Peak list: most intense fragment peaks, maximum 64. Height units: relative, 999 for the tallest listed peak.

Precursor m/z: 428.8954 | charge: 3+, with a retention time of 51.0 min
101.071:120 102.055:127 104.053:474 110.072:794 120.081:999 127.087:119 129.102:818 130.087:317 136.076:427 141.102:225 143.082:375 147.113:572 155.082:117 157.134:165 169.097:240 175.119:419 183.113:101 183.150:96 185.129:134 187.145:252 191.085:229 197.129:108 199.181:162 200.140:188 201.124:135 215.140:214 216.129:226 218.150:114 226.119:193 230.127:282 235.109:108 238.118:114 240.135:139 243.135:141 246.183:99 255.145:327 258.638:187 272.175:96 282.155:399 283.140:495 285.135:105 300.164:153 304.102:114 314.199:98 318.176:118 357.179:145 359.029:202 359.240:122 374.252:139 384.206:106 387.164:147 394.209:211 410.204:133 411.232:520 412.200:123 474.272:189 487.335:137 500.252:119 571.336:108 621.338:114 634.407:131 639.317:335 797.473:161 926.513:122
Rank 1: MNLEYFIAKR
Certainty: near certain
Mods: none
Formula: C59H93N15O15S
Precursor mass error: -4.1 ppm
Intensity explained: 22%
Backbone bonds with an ion: 6 of 9
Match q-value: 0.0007
Order not shown by the fragments: M1-L3, A8-K9
Matched peaks: 102.055 is immonium E | 104.053 is immonium M | 120.081 is immonium F | 136.076 is immonium Y | 175.119 is y1 | 357.179 is int(NLE) | 374.252 is y3 | 487.335 is y4 | 634.407 is y5 | 797.473 is y6 | 926.513 is y7

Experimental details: Organism of origin: Maribacter sp. MAR_2009_72. Experimental condition: strain: MAR_2009_72 (DSM 29384); material: cells; medium: HaHa_100V with 0.3 g/L casamino acids; treatment: galactose; dose: 2 g/L; time: harvest at OD600 0.25. Digestion protease: trypsin. MS/MS on Q Exactive HF, fragmentation by HCD.